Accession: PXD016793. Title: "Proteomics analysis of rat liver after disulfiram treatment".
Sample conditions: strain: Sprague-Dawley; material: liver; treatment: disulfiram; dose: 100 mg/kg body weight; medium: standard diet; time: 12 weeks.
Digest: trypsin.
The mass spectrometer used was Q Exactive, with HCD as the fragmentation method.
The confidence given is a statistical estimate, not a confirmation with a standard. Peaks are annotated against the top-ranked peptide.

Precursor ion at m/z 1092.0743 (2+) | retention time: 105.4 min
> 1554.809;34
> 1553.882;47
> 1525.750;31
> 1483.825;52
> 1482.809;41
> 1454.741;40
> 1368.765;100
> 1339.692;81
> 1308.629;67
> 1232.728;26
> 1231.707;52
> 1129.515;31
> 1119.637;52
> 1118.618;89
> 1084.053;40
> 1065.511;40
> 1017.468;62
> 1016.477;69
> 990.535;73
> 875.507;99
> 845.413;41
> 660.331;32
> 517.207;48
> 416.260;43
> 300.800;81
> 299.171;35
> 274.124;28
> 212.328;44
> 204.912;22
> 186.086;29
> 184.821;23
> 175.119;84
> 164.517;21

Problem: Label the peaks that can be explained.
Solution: 175.119 -> y_1; 416.260 -> y_3; 875.507 -> y_7; 990.535 -> y_8; 1118.618 -> y_9; 1231.707 -> y_10; 1368.765 -> y_11; 1482.809 -> y_12; 274.124 -> b_2; 517.207 -> b_4; 1065.511 -> b_9; 1308.629 -> b_11; 186.086 -> int. AN; 299.171 -> int. NIA; 1483.825 -> y_12 iso1

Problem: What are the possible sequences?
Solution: LC(+57.02)ENIANHLKDAQLFIQR (0.99)

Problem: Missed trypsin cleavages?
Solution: The peptide has 1, after K10.